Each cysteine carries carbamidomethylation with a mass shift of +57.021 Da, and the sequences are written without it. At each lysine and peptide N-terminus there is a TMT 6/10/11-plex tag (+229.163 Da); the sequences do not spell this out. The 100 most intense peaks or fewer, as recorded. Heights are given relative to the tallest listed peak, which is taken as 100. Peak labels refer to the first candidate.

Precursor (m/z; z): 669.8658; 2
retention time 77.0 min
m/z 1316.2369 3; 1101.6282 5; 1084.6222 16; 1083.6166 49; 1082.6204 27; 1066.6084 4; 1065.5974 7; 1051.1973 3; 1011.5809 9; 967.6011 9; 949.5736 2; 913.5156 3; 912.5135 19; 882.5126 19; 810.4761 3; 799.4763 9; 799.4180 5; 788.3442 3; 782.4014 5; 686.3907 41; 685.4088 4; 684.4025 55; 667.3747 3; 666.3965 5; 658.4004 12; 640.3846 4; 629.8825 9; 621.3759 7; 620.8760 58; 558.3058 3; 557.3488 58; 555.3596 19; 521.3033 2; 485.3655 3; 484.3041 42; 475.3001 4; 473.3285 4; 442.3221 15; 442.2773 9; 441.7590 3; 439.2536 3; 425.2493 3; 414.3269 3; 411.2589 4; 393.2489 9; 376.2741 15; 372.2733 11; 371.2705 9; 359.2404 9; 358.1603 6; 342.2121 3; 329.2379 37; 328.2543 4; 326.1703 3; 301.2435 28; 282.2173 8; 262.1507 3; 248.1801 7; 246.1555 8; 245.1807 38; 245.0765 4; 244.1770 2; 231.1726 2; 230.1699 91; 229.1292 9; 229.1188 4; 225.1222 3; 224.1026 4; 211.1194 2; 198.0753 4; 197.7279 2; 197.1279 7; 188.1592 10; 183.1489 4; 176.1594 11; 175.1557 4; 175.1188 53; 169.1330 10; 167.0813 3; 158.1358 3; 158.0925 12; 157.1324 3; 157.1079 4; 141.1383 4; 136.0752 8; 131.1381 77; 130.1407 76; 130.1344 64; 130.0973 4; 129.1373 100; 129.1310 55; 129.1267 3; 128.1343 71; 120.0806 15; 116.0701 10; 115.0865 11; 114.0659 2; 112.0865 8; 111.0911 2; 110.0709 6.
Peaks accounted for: imm R-NH3 112.0865, reporter ion 128.1343, reporter ion 129.1267, reporter ion 129.1310, reporter ion 129.1373, reporter ion 130.1344, reporter ion 130.1407, reporter ion 131.1381, y1-H2O+ 157.1079, y1-NH3+ 158.0925, y1+ 175.1188, int(LD) 229.1188, y2-NH3+ 229.1292, whole tag 230.1699, whole tag 13C 231.1726, int(DE) 245.0765, y2+ 246.1555, a1+ 301.2435, b1+ 329.2379, y3-NH3+ 342.2121, int(LDE) 358.1603, y3+ 359.2404, a2+ 414.3269, y4-H3PO4+ 442.2773, b2+ 442.3221, y5-H3PO4+ 555.3596, b3+ 557.3488, precursor-H3PO4++ 620.8760, precursor-H3PO4++ 13C 621.3759, a4+ 658.4004, y6-H3PO4+ 684.4025, y6-H3PO4+ 13C 685.4088, b4+ 686.3907, b5+ 799.4763, b6-H3PO4+ 882.5126, y8-H3PO4+ 912.5135, y8-H3PO4+ 13C 913.5156
First choice: VLDELT(+79.97)LAR (high, 99%)
PTMs: phosphorylation on T6
Precursor mass error: +0.9 ppm
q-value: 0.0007
Observed mass: 1337.717 Da
Order not fixed by the main ion series: none

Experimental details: The sample was taken from Homo sapiens. Proteins were digested with trypsin. Spectra from Q Exactive.